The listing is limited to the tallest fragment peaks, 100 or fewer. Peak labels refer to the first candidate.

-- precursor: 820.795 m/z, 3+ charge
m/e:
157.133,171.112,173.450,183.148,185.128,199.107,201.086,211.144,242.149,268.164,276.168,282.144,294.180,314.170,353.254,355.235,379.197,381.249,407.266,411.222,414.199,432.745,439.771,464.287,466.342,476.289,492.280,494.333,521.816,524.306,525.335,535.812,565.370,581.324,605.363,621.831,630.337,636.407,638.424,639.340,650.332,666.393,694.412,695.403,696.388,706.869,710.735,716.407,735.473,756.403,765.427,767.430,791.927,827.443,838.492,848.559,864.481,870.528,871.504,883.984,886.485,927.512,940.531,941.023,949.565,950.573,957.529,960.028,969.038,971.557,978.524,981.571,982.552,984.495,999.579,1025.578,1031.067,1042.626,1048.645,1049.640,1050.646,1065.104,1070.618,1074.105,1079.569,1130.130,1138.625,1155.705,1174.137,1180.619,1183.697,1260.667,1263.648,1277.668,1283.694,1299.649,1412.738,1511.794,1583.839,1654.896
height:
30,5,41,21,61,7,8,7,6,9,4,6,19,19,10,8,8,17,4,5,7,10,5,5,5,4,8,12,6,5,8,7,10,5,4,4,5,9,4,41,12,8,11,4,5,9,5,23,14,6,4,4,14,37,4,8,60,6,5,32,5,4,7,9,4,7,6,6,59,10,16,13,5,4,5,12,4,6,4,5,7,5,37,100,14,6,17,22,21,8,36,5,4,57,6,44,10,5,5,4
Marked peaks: nothing assigned
Proposed peptide: unassigned

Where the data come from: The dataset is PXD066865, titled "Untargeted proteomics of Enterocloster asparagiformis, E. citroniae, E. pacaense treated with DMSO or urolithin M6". Experimental condition: material: cell lysate; treatment: vehicle (DMSO); time: 4 h. enzyme=trypsin. The mass spectrometer used for acquisition was Orbitrap Fusion.